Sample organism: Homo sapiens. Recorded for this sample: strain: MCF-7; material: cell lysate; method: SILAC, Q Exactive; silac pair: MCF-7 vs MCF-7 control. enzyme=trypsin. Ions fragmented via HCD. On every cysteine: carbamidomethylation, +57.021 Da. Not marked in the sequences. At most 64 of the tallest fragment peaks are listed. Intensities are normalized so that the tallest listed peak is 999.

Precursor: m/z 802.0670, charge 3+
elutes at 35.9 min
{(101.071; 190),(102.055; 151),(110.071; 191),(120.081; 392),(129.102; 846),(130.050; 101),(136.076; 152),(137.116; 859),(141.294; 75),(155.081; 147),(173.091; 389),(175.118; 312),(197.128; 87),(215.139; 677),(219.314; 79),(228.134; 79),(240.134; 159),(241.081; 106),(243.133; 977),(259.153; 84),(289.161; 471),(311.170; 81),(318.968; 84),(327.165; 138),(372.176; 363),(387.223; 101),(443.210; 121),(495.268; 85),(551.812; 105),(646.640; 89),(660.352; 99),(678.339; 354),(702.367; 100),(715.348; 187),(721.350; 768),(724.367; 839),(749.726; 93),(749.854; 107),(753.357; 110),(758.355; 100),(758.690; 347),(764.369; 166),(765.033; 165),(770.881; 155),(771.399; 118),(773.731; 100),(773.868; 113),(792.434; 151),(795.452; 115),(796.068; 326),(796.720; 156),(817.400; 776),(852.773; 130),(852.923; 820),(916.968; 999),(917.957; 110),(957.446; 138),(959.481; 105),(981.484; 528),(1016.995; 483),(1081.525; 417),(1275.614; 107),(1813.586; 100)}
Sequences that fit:
1) LEEAEKAADESERGMKVIENR, 99%
Mods: none
Chemical formula: C98H166N30O38S
Theoretical neutral mass: 2403.1700 Da
Error: +3.8 ppm
Matched intensity: 59%
Cleavages seen: 12 of 20
Order not shown by the fragments: A8-D9, E10-E12, R13-G14, M15-E19
Peak identities: 916.968 (y16 2+), 243.133 (b2), 724.367 (y12 2+), 852.923 (y15 2+), 817.400 (y14 2+), 721.350 (y19 3+), 215.139 (a2), 981.484 (y17 2+), 1016.995 (y18 2+), 289.161 (y2), 1081.525 (y19 2+), 372.176 (b3), 678.339 (y18 3+), 796.068 (precursor-H2O 3+), 175.118 (y1), 764.369 (y20 3+), 102.055 (imm E), 957.446 (b9), 443.210 (b4), 771.399 (b7), 551.812 (y9 2+), 758.355 (b14 2+)